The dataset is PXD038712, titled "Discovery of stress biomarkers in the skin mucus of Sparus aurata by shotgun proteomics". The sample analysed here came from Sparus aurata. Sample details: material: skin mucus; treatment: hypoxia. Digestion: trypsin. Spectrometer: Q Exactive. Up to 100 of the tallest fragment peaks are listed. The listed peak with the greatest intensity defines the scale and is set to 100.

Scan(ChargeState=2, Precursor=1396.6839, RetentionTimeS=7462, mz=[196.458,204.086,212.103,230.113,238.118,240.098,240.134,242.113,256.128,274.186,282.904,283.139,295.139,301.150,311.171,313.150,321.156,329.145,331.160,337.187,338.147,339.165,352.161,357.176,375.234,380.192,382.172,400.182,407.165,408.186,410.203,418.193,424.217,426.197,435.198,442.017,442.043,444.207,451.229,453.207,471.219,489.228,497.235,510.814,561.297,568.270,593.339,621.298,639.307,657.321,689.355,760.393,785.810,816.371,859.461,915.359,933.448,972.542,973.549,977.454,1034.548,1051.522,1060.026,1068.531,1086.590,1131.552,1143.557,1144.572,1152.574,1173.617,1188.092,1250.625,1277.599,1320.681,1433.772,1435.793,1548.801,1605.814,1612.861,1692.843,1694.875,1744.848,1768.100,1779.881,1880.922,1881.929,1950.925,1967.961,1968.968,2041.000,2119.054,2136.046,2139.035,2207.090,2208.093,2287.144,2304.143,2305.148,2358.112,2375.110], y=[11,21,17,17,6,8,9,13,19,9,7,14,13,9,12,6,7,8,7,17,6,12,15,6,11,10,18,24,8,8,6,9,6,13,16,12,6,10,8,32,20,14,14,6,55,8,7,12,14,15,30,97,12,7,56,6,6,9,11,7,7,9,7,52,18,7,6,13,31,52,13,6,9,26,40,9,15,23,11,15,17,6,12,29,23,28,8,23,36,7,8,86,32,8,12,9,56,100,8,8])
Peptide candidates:
1) AASTSAPAPASTSSGDLFSNIVAQGETVR 99%
Molecular formula: C117H190N34O45; Calculated mass: 2791.3624 Da; Precursor mass error: -3.3 ppm; Matched intensity: 68%
Identified fragments: {"2305.148": "y23 13C", "760.393": "y7", "2136.046": "y21", "2304.143": "y23", "859.461": "y8", "561.297": "y5", "1173.617": "y11", "1068.531": "y21^2+", "1433.772": "y13", "1968.968": "y19 13C", "1152.574": "y23^2+", "689.355": "y6", "1779.881": "y17", "1881.929": "y18 13C", "1320.681": "y12", "400.182": "b5-H2O", "1605.814": "y15", "1967.961": "y19", "1880.922": "y18", "471.219": "b6-H2O", "256.128": "internal-SAP", "1086.590": "y10", "212.103": "b3-H2O", "230.113": "b3", "337.187": "internal-APAP", "1692.843": "y16", "657.321": "b8", "1548.801": "y14", "639.307": "b8-H2O", "489.228": "b6", "1188.092": "y24^2+", "2208.093": "y22 13C", "375.234": "y3", "973.549": "y9 13C", "444.207": "internal-PASTS", "972.542": "y9", "240.134": "internal-APA", "418.193": "b5", "274.186": "y2", "1950.925": "y19-NH3", "568.270": "b7-H2O", "2207.090": "y22", "331.160": "b4", "1060.026": "y21-NH3^2+", "313.150": "b4-H2O", "424.217": "internal-PAPAS", "238.118": "internal-SAP-H2O", "357.176": "internal-TSAP"}